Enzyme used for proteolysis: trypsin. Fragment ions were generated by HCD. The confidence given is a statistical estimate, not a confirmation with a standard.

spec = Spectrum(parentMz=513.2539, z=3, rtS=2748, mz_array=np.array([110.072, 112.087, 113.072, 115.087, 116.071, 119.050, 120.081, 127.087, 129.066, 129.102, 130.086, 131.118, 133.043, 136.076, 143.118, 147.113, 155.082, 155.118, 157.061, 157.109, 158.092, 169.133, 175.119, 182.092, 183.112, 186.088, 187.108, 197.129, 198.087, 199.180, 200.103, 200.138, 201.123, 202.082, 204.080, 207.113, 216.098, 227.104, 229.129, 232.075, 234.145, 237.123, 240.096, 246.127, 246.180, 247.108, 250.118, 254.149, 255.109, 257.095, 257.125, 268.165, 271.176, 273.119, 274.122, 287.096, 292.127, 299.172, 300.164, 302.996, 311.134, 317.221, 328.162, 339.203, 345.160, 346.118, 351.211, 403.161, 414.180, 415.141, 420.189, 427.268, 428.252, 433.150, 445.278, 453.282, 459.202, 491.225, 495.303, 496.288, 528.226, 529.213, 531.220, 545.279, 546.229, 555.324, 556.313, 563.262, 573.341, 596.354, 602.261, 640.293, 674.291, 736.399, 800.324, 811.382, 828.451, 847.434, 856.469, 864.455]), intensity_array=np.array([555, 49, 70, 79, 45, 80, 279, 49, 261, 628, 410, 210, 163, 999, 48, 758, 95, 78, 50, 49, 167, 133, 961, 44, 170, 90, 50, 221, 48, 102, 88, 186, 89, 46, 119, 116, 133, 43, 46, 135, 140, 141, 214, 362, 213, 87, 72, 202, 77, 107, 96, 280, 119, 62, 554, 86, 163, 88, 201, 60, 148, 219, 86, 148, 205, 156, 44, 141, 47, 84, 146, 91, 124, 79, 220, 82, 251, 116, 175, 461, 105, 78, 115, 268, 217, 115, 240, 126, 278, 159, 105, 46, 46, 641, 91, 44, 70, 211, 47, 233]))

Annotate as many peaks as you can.
y1 at 147.11, y2 at 246.18, y3 at 317.22, y4 at 445.28, y5 at 573.34, y6 at 736.40, y7 at 864.46, b2 at 274.12, b3 at 345.16, b4 at 459.20, b5 at 546.23, b6 at 674.29, y1-H2O at 129.10, y1-NH3 at 130.09, y4-H2O at 427.27, y4-NH3 at 428.25, y5-NH3 at 556.31, y7-NH3 at 847.43, b5-H2O at 528.23, b5-NH3 at 529.21, a2 at 246.13, internal-ANS-H2O at 255.11, internal-ANS at 273.12, internal-QAV at 299.17, internal-QQA at 328.16, internal-C[+57.0215]AN at 346.12, internal-QQY at 420.19, internal-C[+57.0215]ANS at 433.15, internal-YQQA at 491.23, immonium C(cam) at 133.04, immonium Y at 136.08

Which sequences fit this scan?
* IC[+57.0215]ANSQQYQQAVK (0.99)

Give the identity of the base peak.
The peak at m/z 136.076 is immonium Y: the immonium ion of tyrosine.

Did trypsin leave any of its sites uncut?
No site was missed.